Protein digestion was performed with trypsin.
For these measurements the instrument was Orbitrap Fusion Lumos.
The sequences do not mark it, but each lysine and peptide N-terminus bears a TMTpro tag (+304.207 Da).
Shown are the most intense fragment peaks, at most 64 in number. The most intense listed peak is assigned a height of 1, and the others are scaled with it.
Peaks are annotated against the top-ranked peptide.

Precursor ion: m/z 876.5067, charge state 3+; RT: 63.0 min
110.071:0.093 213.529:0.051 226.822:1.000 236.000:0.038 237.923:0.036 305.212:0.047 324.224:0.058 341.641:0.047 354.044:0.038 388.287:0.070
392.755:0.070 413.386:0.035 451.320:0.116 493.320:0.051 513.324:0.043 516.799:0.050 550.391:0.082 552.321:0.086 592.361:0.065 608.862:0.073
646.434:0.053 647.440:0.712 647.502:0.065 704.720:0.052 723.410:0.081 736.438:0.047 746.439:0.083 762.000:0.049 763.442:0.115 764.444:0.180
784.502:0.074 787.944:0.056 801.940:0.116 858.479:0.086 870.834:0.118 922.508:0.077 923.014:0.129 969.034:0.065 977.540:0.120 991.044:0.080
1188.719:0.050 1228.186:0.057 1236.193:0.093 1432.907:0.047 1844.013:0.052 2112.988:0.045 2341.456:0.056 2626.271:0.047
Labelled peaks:
* 451.32 = y1
* 550.39 = y2
* 647.44 = y3
* 324.22 = y3^2
* 784.50 = y4
* 392.76 = y4^2
* 513.32 = y6^2
* 592.36 = y8^2
* 516.80 = b6^2
* 552.32 = b7^2
* 608.86 = b8^2
* 801.94 = b12^2
* 858.48 = b13^2
* 1844.01 = b14
* 922.51 = b14^2
* 991.04 = b15^2
* 870.83 = precursor-NH3^3
* 110.07 = imm. H
* 305.21 = whole tag
* 923.01 = b14^2 iso1
Potential peptides:
#1 RNMINVALNNGTLQHPVK (prob. 0.99)
Mods: only the fixed ones
Molecular formula: C102[13C]14H197N31[15N]4O31S
Error: -0.1 ppm
Matched intensity: 45%
Precursor neutral mass: 2626.498 Da
Order taken from the database: R1-V6, G11-T12